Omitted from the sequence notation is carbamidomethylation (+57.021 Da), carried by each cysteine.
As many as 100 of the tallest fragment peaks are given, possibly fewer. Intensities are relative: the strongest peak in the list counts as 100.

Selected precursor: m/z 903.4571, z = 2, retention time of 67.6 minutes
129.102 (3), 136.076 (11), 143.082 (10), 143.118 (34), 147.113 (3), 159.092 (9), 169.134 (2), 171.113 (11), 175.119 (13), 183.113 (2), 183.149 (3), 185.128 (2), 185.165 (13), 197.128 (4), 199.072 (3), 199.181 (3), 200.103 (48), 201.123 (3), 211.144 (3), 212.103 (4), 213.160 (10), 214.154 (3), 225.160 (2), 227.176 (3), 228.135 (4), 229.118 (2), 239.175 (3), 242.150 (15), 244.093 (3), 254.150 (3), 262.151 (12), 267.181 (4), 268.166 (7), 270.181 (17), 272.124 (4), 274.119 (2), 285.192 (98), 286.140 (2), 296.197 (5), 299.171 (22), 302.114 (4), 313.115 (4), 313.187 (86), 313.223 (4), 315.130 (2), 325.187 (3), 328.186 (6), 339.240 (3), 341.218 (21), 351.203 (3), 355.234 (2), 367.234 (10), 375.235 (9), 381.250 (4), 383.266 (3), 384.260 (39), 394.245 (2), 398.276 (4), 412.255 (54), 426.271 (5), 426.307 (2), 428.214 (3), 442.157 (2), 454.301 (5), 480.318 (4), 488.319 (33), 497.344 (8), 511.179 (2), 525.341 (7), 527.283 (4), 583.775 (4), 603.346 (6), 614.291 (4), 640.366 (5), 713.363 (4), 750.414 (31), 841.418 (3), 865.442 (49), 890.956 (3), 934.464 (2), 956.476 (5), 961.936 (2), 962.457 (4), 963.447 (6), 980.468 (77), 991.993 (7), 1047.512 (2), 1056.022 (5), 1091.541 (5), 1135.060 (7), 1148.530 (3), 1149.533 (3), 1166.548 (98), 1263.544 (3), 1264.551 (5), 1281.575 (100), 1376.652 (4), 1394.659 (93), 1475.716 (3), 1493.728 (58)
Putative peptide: AAGIVIDWN[+0.9840]DFDLLSR
Certainty: 99%
PTMs: deamidation on N9; Formula: C82H124N20O26; Share of listed intensity explained: 84%; Cleavages seen: 14 of 15; Protein: Phosphogluconate dehydratase (edd1, Q0KCF2)
Annotated peaks:
y1	175.119
y2	262.151
y3	375.235
y4	488.319
y5	603.346
y6	750.414
y7	865.442
y8	980.468
y9	1166.548
y9^2+	583.775
y10	1281.575
y11	1394.659
y12	1493.728
b2	143.082
b3	200.103
b4	313.187
b5	412.255
b6	525.341
b7	640.366
y8-18	962.457
y8-17	963.447
y9-18	1148.530
y10-17	1264.551
y11-18	1376.652
y12-18	1475.716
b5-18	394.245
a4	285.192
a5	384.260
a6	497.344
int(GI-28)	143.118
int(GI)	171.113
int(LS-18)	183.113
int(IV-28)	185.165
int(LL-28)	199.181
int(LS)	201.123
int(IV)	213.160
int(LL)	227.176
int(ID)	229.118
int(AGI)	242.150
int(GIV)	270.181
int(DW-28)	274.119
int(DW)	302.114
int(VID)	328.186
int(AGIV)	341.218
int(GIVI)	383.266
imm. W	159.092
y9-18 13C	1149.533

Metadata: Organism(s): Cupriavidus necator H16. Digestion enzyme: trypsin. How were the spectra acquired? On Q Exactive HF, using HCD.